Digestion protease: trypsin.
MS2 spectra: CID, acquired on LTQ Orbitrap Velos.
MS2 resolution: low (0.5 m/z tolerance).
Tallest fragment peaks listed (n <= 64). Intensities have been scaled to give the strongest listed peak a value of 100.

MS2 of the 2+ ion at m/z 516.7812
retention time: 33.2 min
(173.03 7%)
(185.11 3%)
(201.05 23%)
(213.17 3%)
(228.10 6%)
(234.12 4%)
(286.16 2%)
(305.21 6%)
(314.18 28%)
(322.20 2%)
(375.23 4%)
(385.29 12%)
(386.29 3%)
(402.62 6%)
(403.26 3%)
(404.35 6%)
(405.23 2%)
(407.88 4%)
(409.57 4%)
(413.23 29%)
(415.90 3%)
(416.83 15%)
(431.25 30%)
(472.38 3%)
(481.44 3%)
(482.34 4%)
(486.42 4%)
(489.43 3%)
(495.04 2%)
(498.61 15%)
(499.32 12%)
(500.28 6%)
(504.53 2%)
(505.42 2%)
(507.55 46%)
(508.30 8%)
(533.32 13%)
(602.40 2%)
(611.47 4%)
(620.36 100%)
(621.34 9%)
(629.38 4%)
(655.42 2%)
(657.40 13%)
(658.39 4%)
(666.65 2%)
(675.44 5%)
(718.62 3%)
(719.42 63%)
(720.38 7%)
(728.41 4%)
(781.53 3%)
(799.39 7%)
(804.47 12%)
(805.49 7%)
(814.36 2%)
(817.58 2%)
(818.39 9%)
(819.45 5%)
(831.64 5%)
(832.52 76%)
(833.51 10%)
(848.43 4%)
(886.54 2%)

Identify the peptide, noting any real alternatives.
* AELVSEVASK (confidence 99%)

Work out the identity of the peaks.
a2 = 173.03, b2 = 201.05, y2 = 234.12, a3 = 286.16, y3 = 305.21, b3 = 314.18, a4 = 385.29, y4 = 404.35, y4 13C = 405.23, b4 = 413.23, y8^2 = 416.83, b5-H2O = 482.34, p-H2O^2 = 507.55, y5 = 533.32, y6-H2O = 602.40, y6 = 620.36, y6 13C = 621.34, b6 = 629.38, y7 = 719.42, y7 13C = 720.38, b7 = 728.41, b8 = 799.39, y8 = 832.52, y8 13C = 833.51, b9 = 886.54